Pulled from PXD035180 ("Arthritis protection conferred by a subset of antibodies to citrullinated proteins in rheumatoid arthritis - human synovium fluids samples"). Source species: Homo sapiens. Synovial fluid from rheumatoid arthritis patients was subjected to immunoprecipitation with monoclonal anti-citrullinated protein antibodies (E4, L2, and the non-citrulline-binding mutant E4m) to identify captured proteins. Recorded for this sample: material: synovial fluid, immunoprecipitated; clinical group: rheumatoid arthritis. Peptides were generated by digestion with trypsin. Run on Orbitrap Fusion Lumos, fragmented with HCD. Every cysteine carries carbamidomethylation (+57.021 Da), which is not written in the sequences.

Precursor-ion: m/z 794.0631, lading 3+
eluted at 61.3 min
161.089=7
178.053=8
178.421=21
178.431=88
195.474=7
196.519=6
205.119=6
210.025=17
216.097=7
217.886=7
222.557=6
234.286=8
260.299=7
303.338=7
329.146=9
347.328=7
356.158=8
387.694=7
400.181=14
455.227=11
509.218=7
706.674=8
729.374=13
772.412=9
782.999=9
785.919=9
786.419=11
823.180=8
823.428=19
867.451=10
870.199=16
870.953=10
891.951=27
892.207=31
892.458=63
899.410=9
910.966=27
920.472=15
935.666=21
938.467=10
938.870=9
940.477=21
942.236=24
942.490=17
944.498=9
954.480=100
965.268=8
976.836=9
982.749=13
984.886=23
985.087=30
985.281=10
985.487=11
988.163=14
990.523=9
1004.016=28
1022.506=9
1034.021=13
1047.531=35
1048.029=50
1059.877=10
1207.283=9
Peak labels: nothing assigned
Top hit: unassigned
Neutral mass: 2379.167 Da